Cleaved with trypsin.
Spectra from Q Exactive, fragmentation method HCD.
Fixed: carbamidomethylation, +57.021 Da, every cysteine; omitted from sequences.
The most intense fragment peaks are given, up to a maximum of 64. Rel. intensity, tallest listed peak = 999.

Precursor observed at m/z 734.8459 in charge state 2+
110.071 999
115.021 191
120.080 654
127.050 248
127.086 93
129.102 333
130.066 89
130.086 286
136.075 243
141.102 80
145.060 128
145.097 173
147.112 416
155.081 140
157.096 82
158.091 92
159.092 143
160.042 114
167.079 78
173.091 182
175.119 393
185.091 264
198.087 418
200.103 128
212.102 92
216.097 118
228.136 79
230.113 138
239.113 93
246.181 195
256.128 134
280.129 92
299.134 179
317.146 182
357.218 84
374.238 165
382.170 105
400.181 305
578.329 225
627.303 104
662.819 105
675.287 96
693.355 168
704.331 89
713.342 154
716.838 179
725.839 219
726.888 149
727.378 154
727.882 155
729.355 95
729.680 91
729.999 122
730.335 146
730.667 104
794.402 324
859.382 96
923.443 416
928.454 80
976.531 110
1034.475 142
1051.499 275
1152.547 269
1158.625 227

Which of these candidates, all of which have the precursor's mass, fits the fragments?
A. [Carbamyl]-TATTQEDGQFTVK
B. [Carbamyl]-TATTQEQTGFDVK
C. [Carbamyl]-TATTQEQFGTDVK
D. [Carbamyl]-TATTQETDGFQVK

D
Counting the matched b and y ions gives 12 for A, 12 for B, 12 for C and 15 for D.

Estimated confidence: 90%
Peaks accounted for: 120.08 imm. F | 198.09 b2-H2O | 923.44 y8 | 147.11 y1 | 129.10 y1-H2O | 794.40 y7 | 400.18 b4-H2O | 130.09 y1-NH3 | 1051.50 y9 | 1152.55 y10 | 578.33 y5 | 725.84 parent-H2O(2+) | 246.18 y2 | 173.09 internal-AT | 317.15 b3 | 299.13 b3-H2O | 145.10 internal-AT-CO | 693.36 y6 | 374.24 y3 | 1034.48 y9-NH3 | 155.08 internal-AT-H2O | 230.11 internal-TQ | 145.06 b1 | 216.10 b2 | 662.82 y12(2+) | 627.30 y11(2+) | 675.29 b6 | 212.10 internal-TQ-H2O | 228.14 internal-QV